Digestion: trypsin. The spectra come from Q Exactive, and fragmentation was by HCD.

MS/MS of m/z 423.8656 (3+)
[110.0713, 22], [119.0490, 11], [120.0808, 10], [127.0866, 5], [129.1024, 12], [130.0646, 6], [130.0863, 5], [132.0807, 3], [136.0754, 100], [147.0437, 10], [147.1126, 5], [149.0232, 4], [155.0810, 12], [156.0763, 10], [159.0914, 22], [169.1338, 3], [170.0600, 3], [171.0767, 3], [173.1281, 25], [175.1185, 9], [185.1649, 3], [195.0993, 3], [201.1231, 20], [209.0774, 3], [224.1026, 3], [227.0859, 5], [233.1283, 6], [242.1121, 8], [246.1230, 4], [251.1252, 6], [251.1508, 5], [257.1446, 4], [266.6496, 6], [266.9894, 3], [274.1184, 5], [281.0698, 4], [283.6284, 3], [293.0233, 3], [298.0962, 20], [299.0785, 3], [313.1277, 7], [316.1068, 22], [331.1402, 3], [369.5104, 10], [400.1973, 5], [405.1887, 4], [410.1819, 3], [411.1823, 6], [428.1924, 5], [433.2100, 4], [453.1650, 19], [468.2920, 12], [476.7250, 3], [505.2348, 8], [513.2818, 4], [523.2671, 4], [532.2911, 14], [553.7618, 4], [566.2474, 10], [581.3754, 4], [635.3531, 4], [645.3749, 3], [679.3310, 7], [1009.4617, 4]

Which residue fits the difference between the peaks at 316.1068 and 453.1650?
Measured gap 137.0582 versus residue mass 137.0589: a match to histidine (H).

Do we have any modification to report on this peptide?
Yes. Modification entry: carbamidomethylation on C9.

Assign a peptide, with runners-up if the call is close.
YPGSWLLHC[+57.0215]H
Est. probability: 0.99

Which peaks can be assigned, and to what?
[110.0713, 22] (immonium H), [119.0490, 11] (unassigned), [120.0808, 10] (unassigned), [127.0866, 5] (PG-CO internal), [129.1024, 12] (unassigned), [130.0646, 6] (unassigned), [130.0863, 5] (unassigned), [132.0807, 3] (unassigned), [136.0754, 100] (immonium Y), [147.0437, 10] (unassigned), [147.1126, 5] (unassigned), [149.0232, 4] (unassigned), [155.0810, 12] (PG internal), [156.0763, 10] (y1), [159.0914, 22] (immonium W), [169.1338, 3] (unassigned), [170.0600, 3] (unassigned), [171.0767, 3] (unassigned), [173.1281, 25] (unassigned), [175.1185, 9] (unassigned), [185.1649, 3] (unassigned), [195.0993, 3] (unassigned), [201.1231, 20] (unassigned), [209.0774, 3] (unassigned), [224.1026, 3] (PGS-H2O internal), [227.0859, 5] (y3++), [233.1283, 6] (a2), [242.1121, 8] (PGS internal), [246.1230, 4] (SW-CO internal), [251.1252, 6] (unassigned), [251.1508, 5] (LH internal), [257.1446, 4] (unassigned), [266.6496, 6] (unassigned), [266.9894, 3] (unassigned), [274.1184, 5] (SW internal), [281.0698, 4] (unassigned), [283.6284, 3] (y4++), [293.0233, 3] (unassigned), [298.0962, 20] (y2-H2O), [299.0785, 3] (unassigned), [313.1277, 7] (GSW-H2O internal), [316.1068, 22] (y2), [331.1402, 3] (GSW internal), [369.5104, 10] (y9+++), [400.1973, 5] (unassigned), [405.1887, 4] (unassigned), [410.1819, 3] (unassigned), [411.1823, 6] (LHC[+57.0215] internal), [428.1924, 5] (PGSW internal), [433.2100, 4] (y6++), [453.1650, 19] (y3), [468.2920, 12] (unassigned), [476.7250, 3] (y7++), [505.2348, 8] (y8++), [513.2818, 4] (unassigned), [523.2671, 4] (unassigned), [532.2911, 14] (unassigned), [553.7618, 4] (y9++), [566.2474, 10] (y4), [581.3754, 4] (unassigned), [635.3531, 4] (unassigned), [645.3749, 3] (unassigned), [679.3310, 7] (y5), [1009.4617, 4] (y8)